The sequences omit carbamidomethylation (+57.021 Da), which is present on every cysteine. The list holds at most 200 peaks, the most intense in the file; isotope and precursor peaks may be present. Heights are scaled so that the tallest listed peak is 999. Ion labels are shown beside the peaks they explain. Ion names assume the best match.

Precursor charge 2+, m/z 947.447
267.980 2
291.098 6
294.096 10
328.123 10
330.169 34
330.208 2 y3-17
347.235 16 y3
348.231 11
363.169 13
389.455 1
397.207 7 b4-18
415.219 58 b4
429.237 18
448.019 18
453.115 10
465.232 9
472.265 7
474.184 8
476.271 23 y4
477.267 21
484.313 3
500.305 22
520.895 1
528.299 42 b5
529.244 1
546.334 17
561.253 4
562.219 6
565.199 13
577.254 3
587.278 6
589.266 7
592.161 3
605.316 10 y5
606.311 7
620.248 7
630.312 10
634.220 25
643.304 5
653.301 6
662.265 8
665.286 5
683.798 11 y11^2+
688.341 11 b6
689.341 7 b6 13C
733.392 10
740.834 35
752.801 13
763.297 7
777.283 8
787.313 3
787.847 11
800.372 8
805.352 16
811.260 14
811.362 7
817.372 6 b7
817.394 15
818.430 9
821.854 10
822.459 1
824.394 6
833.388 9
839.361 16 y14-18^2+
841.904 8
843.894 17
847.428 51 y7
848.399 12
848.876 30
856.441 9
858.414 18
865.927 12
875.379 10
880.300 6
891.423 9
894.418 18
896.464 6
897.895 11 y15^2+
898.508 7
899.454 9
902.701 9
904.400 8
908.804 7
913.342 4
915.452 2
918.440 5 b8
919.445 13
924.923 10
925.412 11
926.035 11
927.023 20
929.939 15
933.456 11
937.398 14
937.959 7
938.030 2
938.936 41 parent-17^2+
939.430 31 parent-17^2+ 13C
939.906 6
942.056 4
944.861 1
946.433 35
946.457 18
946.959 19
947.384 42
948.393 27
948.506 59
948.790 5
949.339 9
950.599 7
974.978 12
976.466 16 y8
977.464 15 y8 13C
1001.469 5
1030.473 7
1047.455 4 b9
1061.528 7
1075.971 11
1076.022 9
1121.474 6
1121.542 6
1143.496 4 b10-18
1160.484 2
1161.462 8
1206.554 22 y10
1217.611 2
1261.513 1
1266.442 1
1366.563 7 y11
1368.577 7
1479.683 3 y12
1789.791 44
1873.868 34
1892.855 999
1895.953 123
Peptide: VVSEICETENQEETVK
Confidence: 0.99
Molecular formula: C77H128N20O33S; Calculated mass: 1892.8673 Da; Explained intensity: 15%; Bonds covered: 10 of 15; Protein match: WD repeat and HMG-box DNA-binding protein 1 (Wdhd1, P59328); Location: 1075-1090

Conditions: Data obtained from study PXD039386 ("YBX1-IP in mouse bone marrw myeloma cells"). The sample is from Mus musculus. Recorded for this sample: material: bone marrow myeloma cells; treatment: immunoprecipitation with anti-YBX1 antibody; extract: YBX1 immunoprecipitate, in-gel trypsin digest. Digestion enzyme: trypsin. Spectra were acquired by CID fragmentation; the instrument was Q Exactive HF.